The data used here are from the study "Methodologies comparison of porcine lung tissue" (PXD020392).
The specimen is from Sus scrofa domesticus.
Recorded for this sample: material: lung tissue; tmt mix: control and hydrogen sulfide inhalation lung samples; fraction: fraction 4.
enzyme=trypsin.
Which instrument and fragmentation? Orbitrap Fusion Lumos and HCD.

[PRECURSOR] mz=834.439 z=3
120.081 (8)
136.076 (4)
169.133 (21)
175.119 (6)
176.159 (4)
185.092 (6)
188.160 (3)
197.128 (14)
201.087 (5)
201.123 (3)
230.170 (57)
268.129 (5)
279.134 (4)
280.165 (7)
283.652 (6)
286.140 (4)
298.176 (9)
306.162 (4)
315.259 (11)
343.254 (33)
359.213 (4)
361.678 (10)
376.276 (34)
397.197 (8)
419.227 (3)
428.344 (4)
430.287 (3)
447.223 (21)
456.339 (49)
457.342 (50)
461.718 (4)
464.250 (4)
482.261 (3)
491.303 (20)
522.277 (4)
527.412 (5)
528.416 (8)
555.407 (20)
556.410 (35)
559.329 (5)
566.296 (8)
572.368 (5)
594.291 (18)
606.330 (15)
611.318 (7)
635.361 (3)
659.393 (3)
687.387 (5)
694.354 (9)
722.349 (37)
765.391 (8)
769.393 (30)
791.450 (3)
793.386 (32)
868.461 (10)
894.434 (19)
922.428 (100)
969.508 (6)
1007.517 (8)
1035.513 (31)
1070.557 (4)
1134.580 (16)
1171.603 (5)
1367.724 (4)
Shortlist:
* [+229.1629]-GC[+57.0215]FQAEIVPVTTTVYDDK[+229.1629] (99%)
PTMs: a TMT 6/10/11-plex tag on the N-terminus, carbamidomethylation on C2 and a TMT 6/10/11-plex tag on K18
Chemical formula: C106[13C]8H179N23[15N]2O35S
Calculated monoisotopic mass: 2500.2925 Da
Explained intensity: 63%
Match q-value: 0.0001
Order not fixed by the main ion series: G1-C2, P9-V10
Fragment ions: 922.43 [b(6)], 230.17 [tag ion], 722.35 [b(4)], 376.28 [y(1)], 793.39 [b(5)], 1035.51 [b(7)], 769.39 [y(4)], 447.22 [b(2)], 169.13 [internal VP-28], 491.30 [y(2)], 894.43 [a(6)], 594.29 [b(3)], 1134.58 [b(8)], 606.33 [y(3)], 197.13 [internal VP], 868.46 [y(5)], 298.18 [internal PVT], 694.35 [a(4)], 566.30 [a(3)], 120.08 [imm. F], 765.39 [a(5)], 1007.52 [a(7)], 280.17 [internal PVT-18], 969.51 [y(6)], 201.09 [internal AE], 1171.60 [y(8)], 1070.56 [y(7)], 1367.72 [y(10)], 136.08 [imm. Y], 201.12 [internal VT], 419.23 [a(2)]